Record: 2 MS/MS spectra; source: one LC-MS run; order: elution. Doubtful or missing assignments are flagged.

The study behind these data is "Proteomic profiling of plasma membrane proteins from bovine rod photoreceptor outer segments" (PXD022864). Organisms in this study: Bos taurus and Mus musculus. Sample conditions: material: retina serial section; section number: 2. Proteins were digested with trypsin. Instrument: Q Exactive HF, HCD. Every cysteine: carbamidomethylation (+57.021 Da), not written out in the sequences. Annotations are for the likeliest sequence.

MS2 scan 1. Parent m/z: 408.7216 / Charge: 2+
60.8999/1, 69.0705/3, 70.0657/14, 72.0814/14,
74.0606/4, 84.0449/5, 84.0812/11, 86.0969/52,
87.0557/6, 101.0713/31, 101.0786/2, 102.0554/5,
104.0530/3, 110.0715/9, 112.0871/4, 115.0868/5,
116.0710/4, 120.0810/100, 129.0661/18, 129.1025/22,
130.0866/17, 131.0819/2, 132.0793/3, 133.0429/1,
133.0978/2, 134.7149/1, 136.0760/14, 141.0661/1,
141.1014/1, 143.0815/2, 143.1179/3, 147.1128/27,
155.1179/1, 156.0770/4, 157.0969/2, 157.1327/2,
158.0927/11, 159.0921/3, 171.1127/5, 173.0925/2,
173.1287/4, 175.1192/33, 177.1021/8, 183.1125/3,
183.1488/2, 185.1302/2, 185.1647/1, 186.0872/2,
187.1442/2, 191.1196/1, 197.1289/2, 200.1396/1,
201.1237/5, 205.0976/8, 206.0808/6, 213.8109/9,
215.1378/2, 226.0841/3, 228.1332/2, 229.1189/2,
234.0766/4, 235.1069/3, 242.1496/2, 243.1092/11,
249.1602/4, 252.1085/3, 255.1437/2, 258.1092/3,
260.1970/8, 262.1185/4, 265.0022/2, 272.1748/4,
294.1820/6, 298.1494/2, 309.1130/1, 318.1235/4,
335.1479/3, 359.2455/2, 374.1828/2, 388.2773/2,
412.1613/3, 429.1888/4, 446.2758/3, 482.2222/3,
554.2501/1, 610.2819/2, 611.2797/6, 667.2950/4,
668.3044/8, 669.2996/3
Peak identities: nothing assigned
Candidate: no peptide assigned

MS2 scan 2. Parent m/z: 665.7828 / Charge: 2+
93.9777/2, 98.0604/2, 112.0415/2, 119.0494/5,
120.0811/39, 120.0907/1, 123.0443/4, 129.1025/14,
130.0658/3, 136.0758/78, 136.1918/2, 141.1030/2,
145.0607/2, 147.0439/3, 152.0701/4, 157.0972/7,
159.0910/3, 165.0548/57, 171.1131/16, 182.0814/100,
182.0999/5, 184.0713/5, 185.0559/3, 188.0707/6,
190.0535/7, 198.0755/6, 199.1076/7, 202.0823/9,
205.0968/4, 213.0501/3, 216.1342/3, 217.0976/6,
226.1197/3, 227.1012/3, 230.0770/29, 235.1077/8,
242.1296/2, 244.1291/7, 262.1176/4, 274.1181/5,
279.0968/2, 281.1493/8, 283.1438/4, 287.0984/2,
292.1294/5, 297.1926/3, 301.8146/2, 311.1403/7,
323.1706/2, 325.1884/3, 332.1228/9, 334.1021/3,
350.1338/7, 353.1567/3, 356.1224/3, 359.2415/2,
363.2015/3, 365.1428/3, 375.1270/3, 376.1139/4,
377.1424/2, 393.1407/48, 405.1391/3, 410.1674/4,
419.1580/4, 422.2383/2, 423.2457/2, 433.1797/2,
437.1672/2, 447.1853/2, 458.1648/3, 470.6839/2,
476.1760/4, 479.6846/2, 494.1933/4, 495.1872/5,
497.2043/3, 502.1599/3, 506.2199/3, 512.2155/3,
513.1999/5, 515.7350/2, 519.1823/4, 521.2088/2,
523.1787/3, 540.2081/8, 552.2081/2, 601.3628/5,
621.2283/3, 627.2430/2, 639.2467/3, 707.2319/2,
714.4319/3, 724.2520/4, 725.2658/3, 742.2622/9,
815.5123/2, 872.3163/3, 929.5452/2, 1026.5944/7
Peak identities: nothing assigned
Candidate: unknown